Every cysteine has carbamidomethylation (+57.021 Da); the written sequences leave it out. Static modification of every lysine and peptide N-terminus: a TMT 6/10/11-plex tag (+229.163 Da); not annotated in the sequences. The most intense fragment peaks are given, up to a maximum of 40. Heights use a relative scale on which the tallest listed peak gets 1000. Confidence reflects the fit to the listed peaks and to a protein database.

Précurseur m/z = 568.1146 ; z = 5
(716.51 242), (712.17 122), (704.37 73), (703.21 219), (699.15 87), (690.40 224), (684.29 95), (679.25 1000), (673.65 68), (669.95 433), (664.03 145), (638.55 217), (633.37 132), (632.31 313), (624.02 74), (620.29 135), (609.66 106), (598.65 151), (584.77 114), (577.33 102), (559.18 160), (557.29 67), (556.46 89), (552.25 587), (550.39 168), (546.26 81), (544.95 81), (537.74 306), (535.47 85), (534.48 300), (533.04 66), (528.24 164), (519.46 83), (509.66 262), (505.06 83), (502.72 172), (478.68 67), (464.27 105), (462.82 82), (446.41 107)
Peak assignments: 632.31 [y6], 464.27 [b2], 577.33 [b3], 690.40 [b4], 519.46 [b7++], 679.25 [b15+++], 638.55 [y12++ or y17+++], 633.37 [y6 isotope]
Ranked matches:
1. YALLPHLYTLFHQAHVAGETVAR (0.99)
Molecular formula: C130[13C]4H203N34[15N]O33; Calculated mass: 2835.5387 Da; Mass error: -0.7 ppm; Bond coverage: 6 of 22; Measured neutral mass: 2835.537 Da; Order not shown by the fragments: Y1-A2, P5-L7, Y8-H15, V16-A17, G18-R23

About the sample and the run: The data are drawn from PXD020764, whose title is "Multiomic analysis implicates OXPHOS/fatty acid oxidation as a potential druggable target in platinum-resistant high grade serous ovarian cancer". Biological source: Homo sapiens. Digestion enzyme: trypsin. Spectra were recorded on Orbitrap Fusion using CID fragmentation. Fragment tolerance: 0.5 m/z.